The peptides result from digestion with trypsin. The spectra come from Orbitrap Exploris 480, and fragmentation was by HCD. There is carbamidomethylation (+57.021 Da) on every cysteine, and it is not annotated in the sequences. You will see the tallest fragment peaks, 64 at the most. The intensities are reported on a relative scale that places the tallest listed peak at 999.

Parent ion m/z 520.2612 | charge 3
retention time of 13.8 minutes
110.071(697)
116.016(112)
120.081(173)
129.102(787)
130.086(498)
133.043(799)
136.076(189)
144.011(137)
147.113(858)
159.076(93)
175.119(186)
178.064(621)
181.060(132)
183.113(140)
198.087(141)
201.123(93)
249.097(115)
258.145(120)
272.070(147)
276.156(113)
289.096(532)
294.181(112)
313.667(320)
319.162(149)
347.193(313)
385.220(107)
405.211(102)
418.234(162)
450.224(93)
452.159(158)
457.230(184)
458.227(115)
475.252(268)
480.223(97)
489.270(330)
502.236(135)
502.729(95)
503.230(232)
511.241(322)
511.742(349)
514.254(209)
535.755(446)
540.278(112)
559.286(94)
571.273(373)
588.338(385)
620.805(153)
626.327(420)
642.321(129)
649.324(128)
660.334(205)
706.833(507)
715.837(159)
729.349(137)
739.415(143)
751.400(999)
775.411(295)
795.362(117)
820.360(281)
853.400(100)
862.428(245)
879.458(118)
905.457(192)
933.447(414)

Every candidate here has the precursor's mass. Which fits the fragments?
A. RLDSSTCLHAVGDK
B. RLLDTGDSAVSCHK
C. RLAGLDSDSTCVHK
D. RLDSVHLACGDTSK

A. How many b and y ions does each candidate match? 18 for A, 2 for B, 3 for C and 4 for D.

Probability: 99%
Peak identities:
147.113,y1
133.043,immonium C(cam)
129.102,y1-H2O
110.071,immonium H
706.833,b13++
130.086,y1-NH3
535.755,b9++
626.327,y6
933.447,b8
571.273,b10++
489.270,y5
313.667,y6++
820.360,b7
514.254,p-H2O+++
660.334,b6
905.457,a8
418.234,y4
620.805,b11++
319.162,y3
739.415,y7
642.321,b6-H2O
649.324,b12++
458.227,b8-H2O++
385.220,b3
559.286,b5
450.224,y8++
Probably mixed in: CQYLQAEK, 2+, precursor 520.25. Ions: y2 276.156, b2 289.096, y3 347.193, b3 452.159, y4 475.252, y5 588.338, y6 751.400, y7 879.458